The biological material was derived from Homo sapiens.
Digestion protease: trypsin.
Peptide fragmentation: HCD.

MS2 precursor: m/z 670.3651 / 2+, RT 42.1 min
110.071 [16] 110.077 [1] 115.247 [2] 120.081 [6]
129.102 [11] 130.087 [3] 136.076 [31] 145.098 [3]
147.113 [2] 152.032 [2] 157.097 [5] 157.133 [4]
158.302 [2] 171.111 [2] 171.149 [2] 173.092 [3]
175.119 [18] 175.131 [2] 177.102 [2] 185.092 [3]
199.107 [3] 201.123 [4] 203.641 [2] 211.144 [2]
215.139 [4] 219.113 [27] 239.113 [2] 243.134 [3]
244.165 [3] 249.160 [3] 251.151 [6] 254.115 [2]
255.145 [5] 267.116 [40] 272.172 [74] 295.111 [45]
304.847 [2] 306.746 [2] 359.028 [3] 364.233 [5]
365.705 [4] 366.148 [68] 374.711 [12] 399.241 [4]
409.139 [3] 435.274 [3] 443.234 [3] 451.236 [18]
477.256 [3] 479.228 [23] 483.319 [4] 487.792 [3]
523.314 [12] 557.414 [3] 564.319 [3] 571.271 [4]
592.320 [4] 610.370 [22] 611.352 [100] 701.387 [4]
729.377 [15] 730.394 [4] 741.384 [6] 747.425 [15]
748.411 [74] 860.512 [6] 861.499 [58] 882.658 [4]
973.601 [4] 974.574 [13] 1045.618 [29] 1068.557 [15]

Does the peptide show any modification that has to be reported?
Yes. On the peptide: deamidation on Q9.

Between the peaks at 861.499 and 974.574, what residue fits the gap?
Taking the difference yields 113.075, in agreement with leucine or isoleucine (L/I), residue mass 113.084.

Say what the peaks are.
y1 +R 175.119 | y2 +P 272.172 | y5 +PLQ[+0.9840] 611.352 | y6 +H 748.411 | y6^2+ 374.711 | y7 +I 861.499 | y8 +I 974.574 | y8^2+ 487.792 | y9 +A 1045.618 | y9^2+ 523.314 | b2 +YM 295.111 | b3 +A 366.148 | b4 +I 479.228 | b5 +I 592.320 | b6 +H 729.377 | b9 +PLQ[+0.9840] 1068.557 | y2-NH3 255.145 | a2 267.116 | a4 451.236 | a5 564.319 | int(PL) 211.144 | int(LQ[+0.9840]-CO) 215.139 | int(LQ[+0.9840]) 243.134 | int(IH) 251.151 | int(IIH) 364.233 | int(AIIH) 435.274 | imm H 110.071 | imm Y 136.076

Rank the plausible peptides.
YMAIIHPLQ[+0.9840]PR
Assignment confidence: 99%